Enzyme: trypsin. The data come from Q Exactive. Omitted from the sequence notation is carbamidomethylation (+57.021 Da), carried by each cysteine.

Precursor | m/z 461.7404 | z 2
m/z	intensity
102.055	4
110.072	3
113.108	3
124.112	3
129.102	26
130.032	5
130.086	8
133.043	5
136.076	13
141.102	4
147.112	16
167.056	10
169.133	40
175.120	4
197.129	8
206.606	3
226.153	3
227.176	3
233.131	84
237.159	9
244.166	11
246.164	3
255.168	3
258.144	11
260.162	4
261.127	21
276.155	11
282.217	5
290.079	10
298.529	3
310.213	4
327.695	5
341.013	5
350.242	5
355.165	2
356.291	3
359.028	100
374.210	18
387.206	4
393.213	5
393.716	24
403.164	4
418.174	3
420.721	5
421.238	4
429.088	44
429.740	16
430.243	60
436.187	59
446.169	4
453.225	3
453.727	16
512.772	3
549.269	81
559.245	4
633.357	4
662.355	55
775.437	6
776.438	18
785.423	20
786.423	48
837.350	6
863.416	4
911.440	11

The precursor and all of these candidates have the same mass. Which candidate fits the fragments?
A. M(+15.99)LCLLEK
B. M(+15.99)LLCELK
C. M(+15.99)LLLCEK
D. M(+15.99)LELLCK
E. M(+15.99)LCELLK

It is C, M(+15.99)LLLCEK.

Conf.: almost certain, 99%
Fragment annotation: 233.131 [a2] | 549.269 [y4] | 436.187 [y3] | 662.355 [y5] | 129.102 [y1-H2O] | 261.127 [b2] | 374.210 [b3] | 147.112 [y1] | 429.740 [precursor-CH4SO 2+] | 276.155 [y2] | 258.144 [y2-H2O] | 197.129 [b2-CH4SO] | 130.086 [y1-NH3] | 775.437 [y6] | 133.043 [immonium C(cam)] | 310.213 [b3-CH4SO] | 387.206 [int(LLC)] | 102.055 [immonium E] | 403.164 [int(LCE)] | 453.225 [precursor-NH3 2+] | 418.174 [y3-H2O]